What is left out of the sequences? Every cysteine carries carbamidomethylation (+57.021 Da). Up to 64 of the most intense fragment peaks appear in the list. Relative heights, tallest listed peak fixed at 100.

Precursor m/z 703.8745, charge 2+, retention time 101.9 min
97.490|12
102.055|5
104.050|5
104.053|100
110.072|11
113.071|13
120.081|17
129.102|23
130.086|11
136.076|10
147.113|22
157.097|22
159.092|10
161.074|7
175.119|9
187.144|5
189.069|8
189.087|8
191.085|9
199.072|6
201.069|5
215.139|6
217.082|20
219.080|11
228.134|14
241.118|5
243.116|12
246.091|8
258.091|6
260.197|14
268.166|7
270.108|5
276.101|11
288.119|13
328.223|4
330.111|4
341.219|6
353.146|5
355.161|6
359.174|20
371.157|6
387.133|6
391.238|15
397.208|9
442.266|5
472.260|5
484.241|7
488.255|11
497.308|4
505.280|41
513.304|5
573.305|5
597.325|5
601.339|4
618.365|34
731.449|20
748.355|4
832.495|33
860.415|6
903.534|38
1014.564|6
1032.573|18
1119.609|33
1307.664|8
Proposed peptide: unidentified
Neutral mass: 1405.734 Da

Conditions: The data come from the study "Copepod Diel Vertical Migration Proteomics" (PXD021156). Experimental condition: organism: Pleuromamma xiphias; material: whole body (single copepod); setting: open ocean, subtropical Atlantic, plankton tow. Enzymatic digestion was performed using trypsin. Which instrument and fragmentation? Q Exactive and HCD.